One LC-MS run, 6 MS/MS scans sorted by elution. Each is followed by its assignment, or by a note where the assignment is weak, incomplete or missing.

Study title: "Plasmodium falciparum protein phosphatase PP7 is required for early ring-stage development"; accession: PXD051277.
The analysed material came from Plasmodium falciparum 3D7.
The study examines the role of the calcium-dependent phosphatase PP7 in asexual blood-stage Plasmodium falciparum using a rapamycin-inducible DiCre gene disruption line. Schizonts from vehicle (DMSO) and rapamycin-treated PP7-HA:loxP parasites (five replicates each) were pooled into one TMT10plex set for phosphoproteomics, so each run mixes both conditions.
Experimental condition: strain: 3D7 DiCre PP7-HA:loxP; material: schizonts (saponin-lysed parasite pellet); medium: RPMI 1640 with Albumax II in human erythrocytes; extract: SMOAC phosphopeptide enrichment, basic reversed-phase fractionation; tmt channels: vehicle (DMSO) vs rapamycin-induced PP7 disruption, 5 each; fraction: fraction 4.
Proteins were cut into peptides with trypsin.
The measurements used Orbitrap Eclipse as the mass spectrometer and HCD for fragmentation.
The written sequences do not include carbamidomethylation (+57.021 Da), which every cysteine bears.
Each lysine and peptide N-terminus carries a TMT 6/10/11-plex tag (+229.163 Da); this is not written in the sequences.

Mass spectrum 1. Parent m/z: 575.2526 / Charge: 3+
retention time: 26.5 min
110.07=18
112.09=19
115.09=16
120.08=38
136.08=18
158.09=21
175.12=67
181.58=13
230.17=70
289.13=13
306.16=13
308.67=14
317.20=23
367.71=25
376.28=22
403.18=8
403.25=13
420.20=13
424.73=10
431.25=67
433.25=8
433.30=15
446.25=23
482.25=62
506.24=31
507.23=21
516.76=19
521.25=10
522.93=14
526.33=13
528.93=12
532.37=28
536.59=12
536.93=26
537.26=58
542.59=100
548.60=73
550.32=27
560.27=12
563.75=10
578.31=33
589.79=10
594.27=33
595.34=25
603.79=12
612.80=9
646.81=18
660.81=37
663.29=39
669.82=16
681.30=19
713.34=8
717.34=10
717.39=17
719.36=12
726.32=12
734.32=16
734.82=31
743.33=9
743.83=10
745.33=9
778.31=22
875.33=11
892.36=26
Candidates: {"SNFRNDS[+79.9663]SSNMR": "confident, 98%"}
From protein: RNA-binding protein, putative (PF3D7_1110400, Q8IIQ7); Neutral mass: 1722.736 Da; Residues whose order the peaks leave open: none
Fragment matches: imm R-NH3 at 112.09; imm F at 120.08; y1-NH3 at 158.09; y1 at 175.12; whole tag at 230.17; y2-NH3 at 289.13; y2 at 306.16; b1 at 317.20; b4²⁺ at 367.71; y3-NH3 at 403.18; a2 at 403.25; y3 at 420.20; b5²⁺ at 424.73; b2 at 431.25; b6²⁺ at 482.25; y4 at 507.23; b7-H3PO4²⁺ at 516.76; p-H3PO4³⁺ at 542.59; a3 at 550.32; b8-H3PO4²⁺ at 560.27; b3 at 578.31; y5 at 594.27; b9-H3PO4²⁺ at 603.79; b10-H3PO4²⁺ at 660.81; y6-H3PO4 at 663.29; b4-NH3 at 717.39; y7-H3PO4 at 778.31; y8-H3PO4 at 892.36

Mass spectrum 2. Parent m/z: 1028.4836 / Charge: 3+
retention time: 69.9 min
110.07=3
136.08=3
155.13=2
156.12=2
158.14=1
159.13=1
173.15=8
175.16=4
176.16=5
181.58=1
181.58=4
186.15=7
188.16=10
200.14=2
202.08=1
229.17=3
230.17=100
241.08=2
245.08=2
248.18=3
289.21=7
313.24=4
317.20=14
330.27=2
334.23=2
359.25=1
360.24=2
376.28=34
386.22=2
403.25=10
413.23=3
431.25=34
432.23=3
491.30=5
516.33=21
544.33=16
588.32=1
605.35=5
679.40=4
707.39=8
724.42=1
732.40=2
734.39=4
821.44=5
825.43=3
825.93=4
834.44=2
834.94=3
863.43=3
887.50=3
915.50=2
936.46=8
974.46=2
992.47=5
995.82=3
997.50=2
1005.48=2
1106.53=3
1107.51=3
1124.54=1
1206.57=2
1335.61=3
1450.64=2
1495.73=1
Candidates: {"SNIYNDS[+79.9663]TKADEVDEEENDK picked at isotope +1": "likely, 80%", "SNIYNDST[+79.9663]KADEVDEEENDK picked at isotope +1": "unlikely, 20%"}
From protein: Chromodomain-helicase-DNA-binding protein 1 homolog, putative (PF3D7_1023900, Q8IJG6); Neutral mass: 3082.429 Da (M+1 peak)
Fragment matches (top candidate): imm Y at 136.08; whole tag at 230.17; internal-DE at 245.08; a1 at 289.21; b1 at 317.20; y1-NH3 at 359.25; y1 at 376.28; a2 at 403.25; b2-H2O at 413.23; b2 at 431.25; y2 at 491.30; a3 at 516.33; b3 at 544.33; y3-NH3 at 588.32; y3 at 605.35; a4 at 679.40; b4 at 707.39; b9-H3PO4²⁺ at 732.40; y4 at 734.39; b5 at 821.44; b11-H3PO4²⁺ at 825.43; b11-H3PO4²⁺ iso1 at 825.93; y5 at 863.43; b6 at 936.46; y6-H2O at 974.46; y6 at 992.47; b7-H3PO4 at 1005.48; b8-H3PO4 at 1106.53; y7 at 1107.51; y8 at 1206.57; y9 at 1335.61; y10 at 1450.64

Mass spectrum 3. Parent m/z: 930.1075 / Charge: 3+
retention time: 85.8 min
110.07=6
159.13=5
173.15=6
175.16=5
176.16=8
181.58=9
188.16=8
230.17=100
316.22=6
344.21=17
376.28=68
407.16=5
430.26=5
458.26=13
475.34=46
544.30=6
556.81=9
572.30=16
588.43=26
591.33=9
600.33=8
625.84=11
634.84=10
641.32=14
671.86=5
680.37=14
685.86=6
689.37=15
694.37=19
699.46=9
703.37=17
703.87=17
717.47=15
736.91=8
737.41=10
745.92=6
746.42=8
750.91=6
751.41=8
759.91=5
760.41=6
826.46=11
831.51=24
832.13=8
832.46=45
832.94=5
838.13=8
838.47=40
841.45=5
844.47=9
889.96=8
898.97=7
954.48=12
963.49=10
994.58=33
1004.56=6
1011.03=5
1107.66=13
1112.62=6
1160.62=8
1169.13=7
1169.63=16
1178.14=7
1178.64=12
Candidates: {"NNNS[+79.9663]KNS[+79.9663]S[+79.9663]HLYNEIVK": "probable, 95%"}
From protein: Uncharacterized protein (PF3D7_0308300, O77324); Neutral mass: 2787.301 Da; Residues whose order the peaks leave open: S4-H9
Fragment matches: imm H at 110.07; whole tag at 230.17; a1 at 316.22; b1 at 344.21; y1 at 376.28; internal-YNE at 407.16; a2 at 430.26; b2 at 458.26; y2 at 475.34; a3 at 544.30; b6-H3PO4²⁺ at 556.81; b3 at 572.30; y3 at 588.43; b4-H3PO4 at 641.32; y4-H2O at 699.46; y4 at 717.47; y5 at 831.51; y6 at 994.58; y7 at 1107.66; b6-H3PO4 at 1112.62

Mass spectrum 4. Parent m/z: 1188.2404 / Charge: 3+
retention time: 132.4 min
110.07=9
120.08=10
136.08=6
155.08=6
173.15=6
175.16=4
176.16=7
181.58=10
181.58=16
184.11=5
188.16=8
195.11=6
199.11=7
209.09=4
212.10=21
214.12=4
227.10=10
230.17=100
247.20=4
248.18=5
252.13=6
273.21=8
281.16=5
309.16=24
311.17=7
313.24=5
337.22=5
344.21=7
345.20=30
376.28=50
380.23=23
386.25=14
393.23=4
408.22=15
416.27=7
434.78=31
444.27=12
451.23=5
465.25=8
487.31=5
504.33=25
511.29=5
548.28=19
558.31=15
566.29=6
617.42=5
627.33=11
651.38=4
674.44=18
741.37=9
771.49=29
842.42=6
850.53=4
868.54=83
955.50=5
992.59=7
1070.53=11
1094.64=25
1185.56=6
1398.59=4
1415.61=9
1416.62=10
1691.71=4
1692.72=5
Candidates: {"DVNS[+79.9663]NTLDDDDFEPPNVGTIPEPPGIQK picked at isotope +1": "likely, 65%", "DVNSNT[+79.9663]LDDDDFEPPNVGTIPEPPGIQK picked at isotope +1": "unlikely, 35%"}
From protein: Bromodomain protein 2, putative (PF3D7_1212900, Q8I5S4); Neutral mass: 3561.699 Da (M+1 peak)
Fragment matches (top candidate): imm F at 120.08; internal-PG at 155.08; internal-PN-CO at 184.11; internal-PP at 195.11; internal-EP-CO at 199.11; internal-EP-H2O at 209.09; internal-PN at 212.10; internal-VN at 214.12; internal-EP at 227.10; whole tag at 230.17; internal-PPG at 252.13; internal-PPN at 309.16; internal-PNV at 311.17; b1 at 345.20; y1 at 376.28; y5²⁺ at 386.25; internal-PPNV at 408.22; a2 at 416.27; y6²⁺ at 434.78; b2 at 444.27; internal-PPNVG at 465.25; y2-NH3 at 487.31; y2 at 504.33; b3 at 558.31; internal-PPNVGT at 566.29; y3 at 617.42; b4-H3PO4 at 627.33; y4 at 674.44; b5-H3PO4 at 741.37; y5 at 771.49; b6-H3PO4 at 842.42; y6 at 868.54; b7-H3PO4 at 955.50; b8-H3PO4 at 1070.53; y8 at 1094.64; b9-H3PO4 at 1185.56; b11-H3PO4 at 1415.61; b11-H3PO4 iso1 at 1416.62; b13-H3PO4 at 1691.71; b13-H3PO4 iso1 at 1692.72

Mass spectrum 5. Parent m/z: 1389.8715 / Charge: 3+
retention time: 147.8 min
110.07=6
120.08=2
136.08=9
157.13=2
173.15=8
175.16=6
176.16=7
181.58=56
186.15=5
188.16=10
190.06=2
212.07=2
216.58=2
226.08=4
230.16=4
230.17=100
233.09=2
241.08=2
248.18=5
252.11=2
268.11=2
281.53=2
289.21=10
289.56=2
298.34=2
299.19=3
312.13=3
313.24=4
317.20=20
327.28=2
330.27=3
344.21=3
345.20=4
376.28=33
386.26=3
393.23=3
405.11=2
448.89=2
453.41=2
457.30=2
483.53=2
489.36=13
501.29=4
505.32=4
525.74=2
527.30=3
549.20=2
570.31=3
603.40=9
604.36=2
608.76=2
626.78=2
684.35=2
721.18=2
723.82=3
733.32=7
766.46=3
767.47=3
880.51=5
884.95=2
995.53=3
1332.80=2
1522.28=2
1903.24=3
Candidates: {"SPSS[+79.9663]NCS[+79.9663]HNS[+79.9663]QEYS[+79.9663]MDLIDDLNEDNYNLK": "unlikely, 25%", "SPSS[+79.9663]NCS[+79.9663]HNSQEY[+79.9663]S[+79.9663]MDLIDDLNEDNYNLK": "unlikely, 20%", "SPSS[+79.9663]NCS[+79.9663]HNS[+79.9663]QEY[+79.9663]SMDLIDDLNEDNYNLK": "unlikely, 20%", "SPSS[+79.9663]NCSHNS[+79.9663]QEY[+79.9663]S[+79.9663]MDLIDDLNEDNYNLK": "unlikely, 10%", "something else": "unlikely, 25%"}
Neutral mass: 4166.593 Da
Fragment matches (top candidate): imm H at 110.07; imm Y at 136.08; whole tag at 230.17; a1 at 289.21; b1 at 317.20; y1 at 376.28; a2 at 386.26; y2 at 489.36; b3 at 501.29; b4-H3PO4 at 570.31; y3 at 603.40; b5-H3PO4 at 684.35; y4 at 766.46; y5 at 880.51; y6 at 995.53

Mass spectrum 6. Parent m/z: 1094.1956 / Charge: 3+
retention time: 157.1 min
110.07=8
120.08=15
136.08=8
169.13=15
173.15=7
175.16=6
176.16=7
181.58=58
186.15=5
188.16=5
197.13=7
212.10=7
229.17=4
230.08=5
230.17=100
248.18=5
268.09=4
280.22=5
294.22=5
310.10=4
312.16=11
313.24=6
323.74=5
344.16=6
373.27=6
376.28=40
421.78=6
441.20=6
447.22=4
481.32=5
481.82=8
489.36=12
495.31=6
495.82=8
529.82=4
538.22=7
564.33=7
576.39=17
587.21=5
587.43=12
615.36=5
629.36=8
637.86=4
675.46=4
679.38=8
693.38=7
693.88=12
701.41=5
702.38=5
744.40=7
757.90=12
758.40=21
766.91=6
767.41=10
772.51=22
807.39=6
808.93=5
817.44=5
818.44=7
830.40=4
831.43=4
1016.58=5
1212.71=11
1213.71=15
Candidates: {"KSVS[+79.9663]FS[+79.9663]S[+79.9663]EEEFIPVDEPVSLK": "possible, 55%", "KS[+79.9663]VSFS[+79.9663]S[+79.9663]EEEFIPVDEPVSLK": "possible, 40%"}
From protein: Ribosome quality control complex subunit 2 (PF3D7_1202600, A0A144A0J9); Neutral mass: 3279.565 Da
Fragment matches (top candidate): imm F at 120.08; whole tag at 230.17; b1²⁺ at 294.22; internal-PVD at 312.16; y1 at 376.28; b4-H3PO4²⁺ at 421.78; internal-PVDE at 441.20; y2 at 489.36; b5-H3PO4²⁺ at 495.31; y3 at 576.39; b1 at 587.43; y4 at 675.46; y5 at 772.51; y7 at 1016.58; y9 at 1212.71; y9 iso1 at 1213.71